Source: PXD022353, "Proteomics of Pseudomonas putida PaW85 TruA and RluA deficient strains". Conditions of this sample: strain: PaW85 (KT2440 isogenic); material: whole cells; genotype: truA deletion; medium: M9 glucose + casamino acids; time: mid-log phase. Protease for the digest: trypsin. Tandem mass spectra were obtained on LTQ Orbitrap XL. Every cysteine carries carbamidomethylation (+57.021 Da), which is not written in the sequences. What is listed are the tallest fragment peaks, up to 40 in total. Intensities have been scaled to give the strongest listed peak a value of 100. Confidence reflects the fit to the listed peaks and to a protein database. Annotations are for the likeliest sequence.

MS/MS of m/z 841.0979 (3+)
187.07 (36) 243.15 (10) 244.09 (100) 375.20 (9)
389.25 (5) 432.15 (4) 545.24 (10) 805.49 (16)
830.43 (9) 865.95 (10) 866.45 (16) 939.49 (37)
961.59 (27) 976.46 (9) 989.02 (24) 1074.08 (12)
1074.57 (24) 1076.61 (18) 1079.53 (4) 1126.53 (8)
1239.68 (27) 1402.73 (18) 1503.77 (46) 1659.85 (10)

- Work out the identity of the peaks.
  m/z 187.07: b2
m/z 243.15: int(NK)
m/z 244.09: b3
m/z 375.20: int(VFAG)
m/z 389.25: y3
m/z 432.15: b5
m/z 545.24: b6
m/z 805.49: y7
m/z 830.43: y15++
m/z 865.95: y16++
m/z 866.45: y16++ isotope
m/z 939.49: y17++
m/z 961.59: y9
m/z 989.02: y18++
m/z 1074.08: y20++
m/z 1076.61: y10
m/z 1239.68: y11
m/z 1402.73: y12
m/z 1503.77: y13
m/z 1659.85: y15

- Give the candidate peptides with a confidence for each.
  DAGMGLVFAGVTYYDGVGFLVNKK [very high, 99%]

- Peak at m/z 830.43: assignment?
  The signal at m/z 830.43 corresponds to y15++, namely the last 15 residues (GVTYYDGVGFLVNKK), charge 2+.

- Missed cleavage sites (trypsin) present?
  1 (after K23).